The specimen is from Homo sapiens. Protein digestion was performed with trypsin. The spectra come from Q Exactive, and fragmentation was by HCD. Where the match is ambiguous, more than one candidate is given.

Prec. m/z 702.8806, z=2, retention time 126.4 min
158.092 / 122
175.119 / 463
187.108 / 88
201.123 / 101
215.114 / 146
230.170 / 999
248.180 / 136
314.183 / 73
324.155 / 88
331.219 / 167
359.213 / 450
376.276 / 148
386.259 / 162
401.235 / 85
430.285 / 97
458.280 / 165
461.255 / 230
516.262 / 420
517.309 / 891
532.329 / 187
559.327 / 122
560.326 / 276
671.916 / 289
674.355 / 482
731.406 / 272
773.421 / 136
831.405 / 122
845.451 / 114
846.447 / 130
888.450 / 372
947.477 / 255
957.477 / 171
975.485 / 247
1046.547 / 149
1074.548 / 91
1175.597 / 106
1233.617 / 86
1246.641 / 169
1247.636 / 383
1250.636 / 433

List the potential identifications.
(tmt)-EVTDVDSVVGR, secure, 99%

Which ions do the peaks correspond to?
y1 175.119
y5 517.309
y7 731.406
y9 947.477
y10 1046.547
b1 359.213
b2 458.280
b3 559.327
b4 674.355
b5 773.421
b6 888.450
b7 975.485
b8 1074.548
y1-NH3 158.092
y2-NH3 215.114
y3-NH3 314.183
b7-H2O 957.477
a1 331.219
int SV 187.108
int VT 201.123
whole tag 230.170

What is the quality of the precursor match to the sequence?
With a calculated m/z of 702.8802, the error comes to +0.5 ppm.

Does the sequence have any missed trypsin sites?
Missed cleavages: none.

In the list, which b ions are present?
b1, b2, b3, b4, b5, b6, b7 and b8.

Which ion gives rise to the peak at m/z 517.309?
The identity of the m/z 517.309 peak is y5: the last 5 residues (SVVGR), charge 1+.